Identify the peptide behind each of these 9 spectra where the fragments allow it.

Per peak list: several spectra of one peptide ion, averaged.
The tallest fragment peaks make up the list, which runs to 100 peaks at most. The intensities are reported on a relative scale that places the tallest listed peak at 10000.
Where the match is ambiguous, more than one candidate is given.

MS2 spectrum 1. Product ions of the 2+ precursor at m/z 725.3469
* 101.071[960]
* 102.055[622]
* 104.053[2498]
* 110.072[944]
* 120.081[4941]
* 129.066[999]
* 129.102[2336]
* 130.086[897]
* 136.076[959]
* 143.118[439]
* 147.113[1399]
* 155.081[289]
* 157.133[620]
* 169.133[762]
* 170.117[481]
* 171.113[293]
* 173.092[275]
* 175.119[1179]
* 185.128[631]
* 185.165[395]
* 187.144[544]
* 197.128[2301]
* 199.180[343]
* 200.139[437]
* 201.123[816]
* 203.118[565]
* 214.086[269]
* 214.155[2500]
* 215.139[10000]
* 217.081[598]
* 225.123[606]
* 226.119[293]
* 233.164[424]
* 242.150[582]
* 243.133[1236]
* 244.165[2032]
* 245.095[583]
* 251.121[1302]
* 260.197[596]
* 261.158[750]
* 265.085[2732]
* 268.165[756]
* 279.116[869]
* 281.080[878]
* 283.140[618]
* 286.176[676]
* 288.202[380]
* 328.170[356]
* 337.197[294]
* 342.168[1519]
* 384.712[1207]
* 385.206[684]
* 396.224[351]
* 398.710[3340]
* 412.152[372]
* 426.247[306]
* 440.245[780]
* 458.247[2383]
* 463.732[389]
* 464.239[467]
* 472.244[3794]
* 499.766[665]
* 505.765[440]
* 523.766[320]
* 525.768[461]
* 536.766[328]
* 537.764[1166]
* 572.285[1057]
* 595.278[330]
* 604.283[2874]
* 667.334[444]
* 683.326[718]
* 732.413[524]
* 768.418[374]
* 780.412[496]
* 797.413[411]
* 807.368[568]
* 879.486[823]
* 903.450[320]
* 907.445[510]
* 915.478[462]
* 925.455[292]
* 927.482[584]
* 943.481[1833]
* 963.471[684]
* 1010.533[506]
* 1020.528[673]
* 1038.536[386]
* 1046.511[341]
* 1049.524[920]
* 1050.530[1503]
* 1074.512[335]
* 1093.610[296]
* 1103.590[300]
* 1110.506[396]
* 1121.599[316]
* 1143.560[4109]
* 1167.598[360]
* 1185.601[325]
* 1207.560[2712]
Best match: EIPM(ox)RPGQLFMD (0.99)
Mods: oxidation on M4; Monoisotopic mass: 1448.6792 Da; Bond coverage: 7 of 11; Residues whose order the peaks leave open: E1-I2, P6-Q8, M11-D12
Explained peaks: 265.085: y2+; 412.152: y3+; 807.368: y7+; 963.471: y8+; 1110.506: y9+; 1207.560: y10+; 604.283: y10++; 243.133: b2+; 925.455: b8+; 1038.536: b9+; 1185.601: b10+; 1046.511: y9-CH4SO+; 1143.560: y10-CH4SO+; 572.285: y10-CH4SO++; 595.278: y10-H2O++; 225.123: b2-H2O+; 907.445: b8-H2O+; 1020.528: b9-H2O+; 1121.599: b10-CH4SO+; 1167.598: b10-H2O+; 102.055: a1+; 215.139: a2+; 1010.533: a9+; 283.140: int. PGQ; 396.224: int. PGQL; 683.326: int. PM(ox)RPGQ; 101.071: imm Q; 104.053: imm M; 120.081: imm F

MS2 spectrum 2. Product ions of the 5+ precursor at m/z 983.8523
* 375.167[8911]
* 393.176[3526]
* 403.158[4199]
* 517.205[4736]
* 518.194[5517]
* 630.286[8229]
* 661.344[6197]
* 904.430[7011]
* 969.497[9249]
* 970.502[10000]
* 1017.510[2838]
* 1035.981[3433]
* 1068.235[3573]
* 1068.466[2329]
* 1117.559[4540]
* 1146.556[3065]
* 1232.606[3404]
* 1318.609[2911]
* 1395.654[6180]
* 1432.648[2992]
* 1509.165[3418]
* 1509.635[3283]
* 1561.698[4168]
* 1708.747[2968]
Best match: EAGYNIEPDQVRVESLVPAHC(cam)EGGSIDHFFENGDELNEQMVQR (0.60) / none of these (0.40)
Explained peaks: 661.344: y5+; 904.430: y7+; 1017.510: y8+; 1146.556: y9+; 1318.609: y11+; 1432.648: y12+; 1561.698: y13+; 1708.747: y14+; 403.158: b4-H2O+; 517.205: b5-H2O+; 518.194: b5-NH3+; 630.286: b6-H2O+; 1395.654: b26-H2O++

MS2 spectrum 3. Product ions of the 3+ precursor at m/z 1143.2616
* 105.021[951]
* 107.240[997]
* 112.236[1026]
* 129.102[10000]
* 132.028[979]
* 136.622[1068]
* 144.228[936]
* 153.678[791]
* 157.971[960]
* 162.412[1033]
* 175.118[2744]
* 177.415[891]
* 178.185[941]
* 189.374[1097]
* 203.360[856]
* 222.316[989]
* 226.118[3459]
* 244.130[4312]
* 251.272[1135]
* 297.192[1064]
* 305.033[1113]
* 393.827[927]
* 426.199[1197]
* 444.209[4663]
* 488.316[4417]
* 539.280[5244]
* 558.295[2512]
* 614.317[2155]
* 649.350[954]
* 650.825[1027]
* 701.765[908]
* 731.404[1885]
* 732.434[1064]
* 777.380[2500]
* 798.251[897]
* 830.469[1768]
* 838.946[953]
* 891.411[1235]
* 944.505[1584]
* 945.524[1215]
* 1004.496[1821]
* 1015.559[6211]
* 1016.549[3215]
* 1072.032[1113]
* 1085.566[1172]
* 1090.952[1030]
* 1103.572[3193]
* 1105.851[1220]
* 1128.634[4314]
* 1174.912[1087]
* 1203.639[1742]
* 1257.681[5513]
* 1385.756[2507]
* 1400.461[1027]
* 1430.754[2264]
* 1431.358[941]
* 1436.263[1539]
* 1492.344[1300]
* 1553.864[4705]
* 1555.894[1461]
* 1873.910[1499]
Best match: EADKLGYNLVVLDSQNN(deam)PAKELANVQDLTVR (0.55) / EADKLGYNLVVLDSQN(deam)NPAKELANVQDLTVR (0.45)
The doubt is over which residue is modified.
Explained peaks, taking the likeliest candidate: 175.118: y1+; 488.316: y4+; 731.404: y6+; 830.469: y7+; 944.505: y8+; 1015.559: y9+; 1128.634: y10+; 1257.681: y11+; 1385.756: y12+; 1553.864: y14+; 1436.263: y26++; 444.209: b4+; 614.317: b6+; 777.380: b7+; 891.411: b8+; 1004.496: b9+; 1103.572: b10+; 1430.754: b13+; 1203.639: y22-H2O++; 426.199: b4-H2O+; 539.280: b5-H2O+; 1085.566: b10-H2O+; 649.350: b12-H2O++; 244.130: int. DK; 297.192: int. PAK; 945.524: y8+ 13C; 1016.549: y9+ 13C

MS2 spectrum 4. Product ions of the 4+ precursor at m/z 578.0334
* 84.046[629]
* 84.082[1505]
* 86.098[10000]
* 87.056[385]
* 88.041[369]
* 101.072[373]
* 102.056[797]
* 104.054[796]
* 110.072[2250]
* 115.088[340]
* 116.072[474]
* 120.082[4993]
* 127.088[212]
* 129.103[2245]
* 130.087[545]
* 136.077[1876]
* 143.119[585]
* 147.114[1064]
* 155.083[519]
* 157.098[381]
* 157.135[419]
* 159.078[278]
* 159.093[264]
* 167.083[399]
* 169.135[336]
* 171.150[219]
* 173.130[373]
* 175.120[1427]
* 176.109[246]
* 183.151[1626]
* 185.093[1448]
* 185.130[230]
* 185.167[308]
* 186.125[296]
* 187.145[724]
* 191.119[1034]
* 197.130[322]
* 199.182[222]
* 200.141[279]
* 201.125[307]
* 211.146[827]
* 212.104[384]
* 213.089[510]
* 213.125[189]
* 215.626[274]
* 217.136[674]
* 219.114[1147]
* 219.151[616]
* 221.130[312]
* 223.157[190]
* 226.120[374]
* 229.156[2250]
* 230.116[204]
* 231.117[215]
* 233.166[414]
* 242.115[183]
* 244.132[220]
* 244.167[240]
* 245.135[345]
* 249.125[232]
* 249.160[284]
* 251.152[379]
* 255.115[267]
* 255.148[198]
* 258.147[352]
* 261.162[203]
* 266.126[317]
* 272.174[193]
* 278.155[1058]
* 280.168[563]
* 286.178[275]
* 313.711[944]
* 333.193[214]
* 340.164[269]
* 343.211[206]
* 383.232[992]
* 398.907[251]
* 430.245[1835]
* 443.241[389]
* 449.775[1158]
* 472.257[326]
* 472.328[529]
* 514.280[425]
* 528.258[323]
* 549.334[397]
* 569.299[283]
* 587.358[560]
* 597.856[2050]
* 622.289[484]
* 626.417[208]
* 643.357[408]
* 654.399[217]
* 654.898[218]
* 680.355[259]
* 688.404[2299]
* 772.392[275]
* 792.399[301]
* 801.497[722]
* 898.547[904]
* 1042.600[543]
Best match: DPFTLTEHDGKLYGLGTADMK (0.90)
Mods: none; Monoisotopic mass: 2308.1045 Da; Bond coverage: 5 of 20; Residues whose order the peaks leave open: D1-P2, F3-Y13, G14-L15, G16-D19
Explained peaks: 147.114: y1+; 278.155: y2+; 622.289: y6+; 792.399: y8+; 213.089: b2+; 129.103: y1-H2O+; 130.087: y1-NH3+; 88.041: a1+; 185.093: a2+; 212.104: int. GTA-H2O; 230.116: int. GTA; 84.046: imm E-H2O; 84.082: imm K-NH3; 86.098: imm L/I; 102.056: imm E; 104.054: imm M; 110.072: imm H; 120.082: imm F; 136.077: imm Y

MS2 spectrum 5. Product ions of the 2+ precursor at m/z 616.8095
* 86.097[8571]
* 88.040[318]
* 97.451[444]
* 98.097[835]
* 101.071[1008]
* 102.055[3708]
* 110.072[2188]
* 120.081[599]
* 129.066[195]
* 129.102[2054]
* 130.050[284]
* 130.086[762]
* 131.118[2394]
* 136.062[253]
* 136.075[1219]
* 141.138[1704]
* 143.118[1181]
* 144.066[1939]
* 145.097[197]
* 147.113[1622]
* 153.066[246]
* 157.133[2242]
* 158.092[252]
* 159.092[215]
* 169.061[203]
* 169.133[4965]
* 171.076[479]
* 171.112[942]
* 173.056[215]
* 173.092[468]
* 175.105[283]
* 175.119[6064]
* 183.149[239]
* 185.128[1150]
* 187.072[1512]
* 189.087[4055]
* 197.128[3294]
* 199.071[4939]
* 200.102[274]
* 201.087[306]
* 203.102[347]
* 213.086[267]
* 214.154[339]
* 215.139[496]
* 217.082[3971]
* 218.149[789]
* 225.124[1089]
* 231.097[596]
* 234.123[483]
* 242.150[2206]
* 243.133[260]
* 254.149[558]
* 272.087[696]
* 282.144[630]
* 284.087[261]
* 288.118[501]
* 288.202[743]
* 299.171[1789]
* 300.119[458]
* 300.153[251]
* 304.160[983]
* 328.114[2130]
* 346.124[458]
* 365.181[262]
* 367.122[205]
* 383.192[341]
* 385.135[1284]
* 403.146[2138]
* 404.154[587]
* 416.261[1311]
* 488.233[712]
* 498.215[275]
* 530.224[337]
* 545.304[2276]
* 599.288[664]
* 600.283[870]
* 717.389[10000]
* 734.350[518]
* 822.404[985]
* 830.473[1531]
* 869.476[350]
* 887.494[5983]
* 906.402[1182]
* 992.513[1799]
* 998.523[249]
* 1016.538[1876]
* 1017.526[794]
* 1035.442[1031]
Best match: DTEGLTAEQIR (0.99)
Mods: none; Monoisotopic mass: 1231.6044 Da; Bond coverage: 8 of 10; Residues whose order the peaks leave open: D1-T2, T6-A7
Explained peaks: 175.119: y1+; 288.202: y2+; 416.261: y3+; 545.304: y4+; 717.389: y6+; 830.473: y7+; 887.494: y8+; 1016.538: y9+; 217.082: b2+; 346.124: b3+; 403.146: b4+; 158.092: y1-NH3+; 869.476: y8-H2O+; 998.523: y9-H2O+; 199.071: b2-H2O+; 328.114: b3-H2O+; 385.135: b4-H2O+; 498.215: b5-H2O+; 88.040: a1+; 189.087: a2+; 143.118: int. GL-CO; 145.097: int. TA-CO; 169.061: int. EG-H2O; 171.112: int. GL; 173.092: int. TA; 187.072: int. EG; 197.128: int. LT-H2O; 201.087: int. AE; 203.102: int. TE-CO; 213.086: int. TE-H2O; 214.154: int. QI-CO; 215.139: int. LT; 231.097: int. TE; 242.150: int. QI; 282.144: int. EGL-H2O; 288.118: int. TEG; 300.153: int. EGL; 86.097: imm L/I; 101.071: imm Q; 102.055: imm E; 404.154: b4+ 13C; 1017.526: y9+ 13C

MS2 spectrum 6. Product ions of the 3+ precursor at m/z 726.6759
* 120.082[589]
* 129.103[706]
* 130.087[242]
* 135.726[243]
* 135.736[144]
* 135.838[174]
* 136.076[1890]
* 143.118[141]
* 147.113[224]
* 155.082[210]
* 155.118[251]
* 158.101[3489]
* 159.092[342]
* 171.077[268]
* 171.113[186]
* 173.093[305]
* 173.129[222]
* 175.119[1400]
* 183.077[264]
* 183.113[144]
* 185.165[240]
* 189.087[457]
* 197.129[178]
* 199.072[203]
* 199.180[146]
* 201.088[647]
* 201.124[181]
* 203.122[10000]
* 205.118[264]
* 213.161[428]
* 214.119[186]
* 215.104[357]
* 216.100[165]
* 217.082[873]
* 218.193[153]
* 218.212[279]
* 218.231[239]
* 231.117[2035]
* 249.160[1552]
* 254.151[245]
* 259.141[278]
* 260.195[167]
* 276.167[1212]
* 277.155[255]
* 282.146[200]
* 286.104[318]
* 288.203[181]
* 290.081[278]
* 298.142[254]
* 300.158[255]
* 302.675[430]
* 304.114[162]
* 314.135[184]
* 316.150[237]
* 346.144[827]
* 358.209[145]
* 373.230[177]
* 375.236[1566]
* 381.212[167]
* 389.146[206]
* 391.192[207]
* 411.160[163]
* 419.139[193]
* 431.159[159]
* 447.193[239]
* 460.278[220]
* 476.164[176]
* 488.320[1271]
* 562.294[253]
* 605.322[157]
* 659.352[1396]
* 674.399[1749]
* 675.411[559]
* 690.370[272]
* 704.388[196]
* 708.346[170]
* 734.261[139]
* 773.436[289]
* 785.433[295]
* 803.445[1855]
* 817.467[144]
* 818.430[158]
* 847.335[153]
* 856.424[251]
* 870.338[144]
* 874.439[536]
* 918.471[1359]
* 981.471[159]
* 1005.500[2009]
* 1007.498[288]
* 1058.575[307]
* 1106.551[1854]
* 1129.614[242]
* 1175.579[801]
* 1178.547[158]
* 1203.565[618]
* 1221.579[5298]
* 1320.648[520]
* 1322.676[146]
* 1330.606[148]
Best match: EAVVC(cam)EWTETVNTPSAQTR (0.90)
Mods: carbamidomethylation on C5; Monoisotopic mass: 2177.0059 Da; Bond coverage: 7 of 18; Residues whose order the peaks leave open: E1-A2, V4-V11, N12-T13, S15-Q17
Explained peaks: 175.119: y1+; 276.167: y2+; 562.294: y5+; 659.352: y6+; 874.439: y8+; 201.088: b2+; 300.158: b3+; 259.141: y2-NH3+; 856.424: y8-H2O+; 183.077: b2-H2O+; 282.146: b3-H2O+; 381.212: b4-H2O+; 173.093: a2+; 159.092: imm W

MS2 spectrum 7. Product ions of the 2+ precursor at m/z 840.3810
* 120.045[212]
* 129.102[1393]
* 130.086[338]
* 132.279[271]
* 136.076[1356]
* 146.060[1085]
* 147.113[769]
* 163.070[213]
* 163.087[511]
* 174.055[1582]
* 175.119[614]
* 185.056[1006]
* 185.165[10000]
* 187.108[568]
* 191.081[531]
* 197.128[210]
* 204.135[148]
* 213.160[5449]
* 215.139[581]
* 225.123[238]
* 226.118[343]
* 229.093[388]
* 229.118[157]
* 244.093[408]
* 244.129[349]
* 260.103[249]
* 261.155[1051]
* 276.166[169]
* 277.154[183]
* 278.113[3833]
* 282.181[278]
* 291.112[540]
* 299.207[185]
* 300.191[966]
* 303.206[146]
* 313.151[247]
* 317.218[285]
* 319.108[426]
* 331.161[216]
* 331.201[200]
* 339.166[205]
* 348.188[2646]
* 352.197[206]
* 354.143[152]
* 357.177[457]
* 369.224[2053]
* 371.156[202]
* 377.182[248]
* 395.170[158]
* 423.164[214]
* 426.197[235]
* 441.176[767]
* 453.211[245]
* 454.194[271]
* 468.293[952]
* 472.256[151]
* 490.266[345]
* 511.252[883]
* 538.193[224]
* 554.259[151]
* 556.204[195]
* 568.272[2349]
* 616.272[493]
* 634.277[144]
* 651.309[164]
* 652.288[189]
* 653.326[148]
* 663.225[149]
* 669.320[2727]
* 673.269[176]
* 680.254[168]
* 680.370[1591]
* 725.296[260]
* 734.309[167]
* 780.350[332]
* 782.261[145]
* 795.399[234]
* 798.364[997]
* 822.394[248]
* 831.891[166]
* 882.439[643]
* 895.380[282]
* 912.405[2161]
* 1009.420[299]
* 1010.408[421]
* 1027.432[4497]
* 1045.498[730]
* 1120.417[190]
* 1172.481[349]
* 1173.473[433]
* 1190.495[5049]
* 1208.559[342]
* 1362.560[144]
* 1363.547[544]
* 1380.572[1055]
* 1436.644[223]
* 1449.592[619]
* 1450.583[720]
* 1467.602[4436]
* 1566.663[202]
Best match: ELGGN(deam)YYSDPDVPPR (0.99)
Mods: deamidation on N5; Monoisotopic mass: 1678.7475 Da; Bond coverage: 9 of 14; Residues whose order the peaks leave open: E1-G4, P10-D11
Explained peaks: 175.119: y1+; 369.224: y3+; 468.293: y4+; 680.370: y6+; 795.399: y7+; 882.439: y8+; 1045.498: y9+; 1208.559: y10+; 357.177: b4+; 352.197: y3-NH3+; 225.123: b2-H2O+; 339.166: b4-H2O+; 454.194: b5-H2O+; 215.139: a2+; 136.076: imm Y

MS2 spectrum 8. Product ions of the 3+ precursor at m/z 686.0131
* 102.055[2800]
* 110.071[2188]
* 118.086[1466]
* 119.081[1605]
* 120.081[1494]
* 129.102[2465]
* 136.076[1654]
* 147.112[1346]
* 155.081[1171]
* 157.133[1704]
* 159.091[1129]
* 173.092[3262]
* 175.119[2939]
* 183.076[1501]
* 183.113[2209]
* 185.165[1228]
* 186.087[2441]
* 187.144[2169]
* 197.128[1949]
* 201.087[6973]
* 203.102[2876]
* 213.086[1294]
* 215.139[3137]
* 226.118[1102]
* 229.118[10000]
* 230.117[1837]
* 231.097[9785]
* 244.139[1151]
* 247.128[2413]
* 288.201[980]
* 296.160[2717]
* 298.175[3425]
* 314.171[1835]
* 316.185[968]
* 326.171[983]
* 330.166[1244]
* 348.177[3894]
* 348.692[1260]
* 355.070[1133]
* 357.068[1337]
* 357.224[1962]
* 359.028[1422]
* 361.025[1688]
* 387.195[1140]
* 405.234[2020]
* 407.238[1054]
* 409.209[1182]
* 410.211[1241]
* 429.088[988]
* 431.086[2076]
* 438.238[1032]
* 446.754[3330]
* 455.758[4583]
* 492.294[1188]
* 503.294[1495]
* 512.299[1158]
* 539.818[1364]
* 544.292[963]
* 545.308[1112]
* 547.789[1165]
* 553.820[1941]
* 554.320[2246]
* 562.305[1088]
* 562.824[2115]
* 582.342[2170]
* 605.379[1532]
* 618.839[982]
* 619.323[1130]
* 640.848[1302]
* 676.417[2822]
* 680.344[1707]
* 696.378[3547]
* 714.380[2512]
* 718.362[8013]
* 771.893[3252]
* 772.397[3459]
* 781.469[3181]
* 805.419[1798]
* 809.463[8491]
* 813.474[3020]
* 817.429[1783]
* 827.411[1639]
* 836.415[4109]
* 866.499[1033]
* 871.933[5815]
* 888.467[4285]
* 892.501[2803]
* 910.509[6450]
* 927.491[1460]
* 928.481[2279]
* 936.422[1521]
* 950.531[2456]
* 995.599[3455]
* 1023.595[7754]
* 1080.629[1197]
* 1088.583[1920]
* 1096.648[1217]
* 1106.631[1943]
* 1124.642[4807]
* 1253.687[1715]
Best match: EALAEDFSDKHHALFLGR (0.99)
Mods: none; Monoisotopic mass: 2055.0174 Da; Bond coverage: 13 of 17; Residues whose order the peaks leave open: E1-A2, S8-D9, F15-G17
Explained peaks: 175.119: y1+; 492.294: y4+; 605.379: y5+; 676.417: y6+; 813.474: y7+; 407.238: y7++; 950.531: y8+; 539.818: y9++; 640.848: y11++; 714.380: y12++; 771.893: y13++; 836.415: y14++; 871.933: y15++; 928.481: y16++; 619.323: y16+++; 201.087: b2+; 314.171: b3+; 827.411: y14-H2O++; 183.076: b2-H2O+; 296.160: b3-H2O+; 102.055: a1+; 173.092: a2+; 680.344: p-NH3+++; 110.071: imm H; 120.081: imm F; 772.397: y13++ 13C

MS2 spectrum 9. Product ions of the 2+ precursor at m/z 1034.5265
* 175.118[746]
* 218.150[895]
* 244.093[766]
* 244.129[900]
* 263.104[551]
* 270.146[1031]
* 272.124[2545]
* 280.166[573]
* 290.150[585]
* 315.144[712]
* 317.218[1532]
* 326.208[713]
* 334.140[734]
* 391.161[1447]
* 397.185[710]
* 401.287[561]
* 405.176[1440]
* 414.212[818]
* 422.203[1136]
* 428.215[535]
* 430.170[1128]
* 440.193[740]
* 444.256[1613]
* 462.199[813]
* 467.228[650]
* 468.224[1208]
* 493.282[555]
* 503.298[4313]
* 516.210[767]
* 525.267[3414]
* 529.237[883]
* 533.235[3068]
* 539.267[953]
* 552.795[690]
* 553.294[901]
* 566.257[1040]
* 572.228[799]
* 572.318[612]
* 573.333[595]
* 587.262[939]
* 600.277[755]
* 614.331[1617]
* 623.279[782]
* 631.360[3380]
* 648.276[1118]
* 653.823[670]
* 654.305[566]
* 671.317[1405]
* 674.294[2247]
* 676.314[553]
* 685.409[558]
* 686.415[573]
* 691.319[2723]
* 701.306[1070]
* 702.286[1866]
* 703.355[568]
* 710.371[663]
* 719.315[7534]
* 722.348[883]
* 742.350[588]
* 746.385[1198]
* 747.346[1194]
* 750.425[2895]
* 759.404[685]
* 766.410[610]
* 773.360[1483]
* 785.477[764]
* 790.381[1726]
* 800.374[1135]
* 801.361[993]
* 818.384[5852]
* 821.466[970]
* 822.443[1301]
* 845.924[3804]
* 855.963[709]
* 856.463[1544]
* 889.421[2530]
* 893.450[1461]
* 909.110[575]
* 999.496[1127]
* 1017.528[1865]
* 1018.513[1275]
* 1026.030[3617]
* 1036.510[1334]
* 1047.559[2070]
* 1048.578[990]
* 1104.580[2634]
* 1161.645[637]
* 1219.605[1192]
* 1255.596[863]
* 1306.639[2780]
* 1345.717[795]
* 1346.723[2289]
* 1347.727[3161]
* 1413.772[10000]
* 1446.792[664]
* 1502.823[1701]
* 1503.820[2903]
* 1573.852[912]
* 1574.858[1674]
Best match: ELDHAGVGQN(deam)YVVIQPTAR (0.90)
Mods: deamidation on N10; Monoisotopic mass: 2067.0385 Da; Bond coverage: 10 of 18; Residues whose order the peaks leave open: E1-D3, G8-Q9, N10-V13, P16-A18
Explained peaks: 175.118: y1+; 444.256: y4+; 572.318: y5+; 685.409: y6+; 1161.645: y10+; 1346.723: y12+; 1502.823: y14+; 1573.852: y15+; 855.963: y16++; 566.257: b5+; 623.279: b6+; 722.348: b7+; 889.421: b9-H2O+; 1026.030: p-NH3++; 1347.727: y12+ 13C; 1503.820: y14+ 13C; 1574.858: y15+ 13C

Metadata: Origin (species): Escherichia coli. Fragment ions were generated by HCD.